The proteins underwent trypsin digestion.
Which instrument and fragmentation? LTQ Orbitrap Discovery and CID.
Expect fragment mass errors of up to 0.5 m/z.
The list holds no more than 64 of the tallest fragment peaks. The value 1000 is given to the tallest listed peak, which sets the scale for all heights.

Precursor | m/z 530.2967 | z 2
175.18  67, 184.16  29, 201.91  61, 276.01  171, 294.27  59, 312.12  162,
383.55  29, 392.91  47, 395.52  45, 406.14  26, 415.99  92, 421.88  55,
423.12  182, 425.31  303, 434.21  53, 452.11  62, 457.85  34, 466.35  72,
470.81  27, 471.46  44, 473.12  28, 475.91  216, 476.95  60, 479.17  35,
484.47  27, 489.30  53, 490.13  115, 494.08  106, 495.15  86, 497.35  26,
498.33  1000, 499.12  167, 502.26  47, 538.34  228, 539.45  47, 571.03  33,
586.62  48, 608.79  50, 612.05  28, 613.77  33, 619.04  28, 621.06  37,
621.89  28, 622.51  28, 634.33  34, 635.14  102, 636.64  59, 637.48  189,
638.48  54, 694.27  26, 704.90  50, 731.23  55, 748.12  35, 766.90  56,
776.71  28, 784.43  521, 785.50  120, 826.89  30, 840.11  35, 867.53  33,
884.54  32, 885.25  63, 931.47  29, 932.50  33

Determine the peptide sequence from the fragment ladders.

Precursor m/z = 530.2967, charge = 2+, neutral mass = 1058.579 Da.

With water plus a proton (19.018) as the starting point, the y ladder from the C-terminus reads:
y1 175.18: +156.16 = R
y2 312.12: +136.94 = H
y3 425.31: +113.19 = L/I
y4 538.34: +113.03 = L/I
y5 637.48: +99.14 = V
y6 784.43: +146.95 = F
y7 931.47: +147.04 = maybe F, or M(+15.99)
Difference between MH+ and the last y ion: 128.12 = A with the terminal +57.02

b ions: N-terminus first, starting mass one proton (1.007):
b2 276.01: +275.00 = a gap, perhaps C(+57.02) + D, or F + K/Q, or K/Q + M(+15.99)
b3 423.12: +147.11 = F
b5 635.14: +212.02 = a gap, perhaps D + P, or L/I + V
How far from the last b ion to MH+ minus water? 406.44 = a gap (residues unknown)

Putting the steps together: [Carbamidomethyl]-A[gap 147.04]FVLLHR. This is not a full sequence. L is written for L/I.

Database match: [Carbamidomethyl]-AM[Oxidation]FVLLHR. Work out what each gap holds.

147.04 Da is M[Oxidation], whose residues add up to 147.035.
The peptide's calculated mass is 1058.570 Da.

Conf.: high, 85%
Assignments: 175.18: y1+, 312.12: y2+, 425.31: y3+, 538.34: y4+, 637.48: y5+, 784.43: y6+, 931.47: y7+, 276.01: b2+, 423.12: b3+, 635.14: b5+, 867.53: b7-H2O+, 539.45: y4+ isotope, 638.48: y5+ isotope, 785.50: y6+ isotope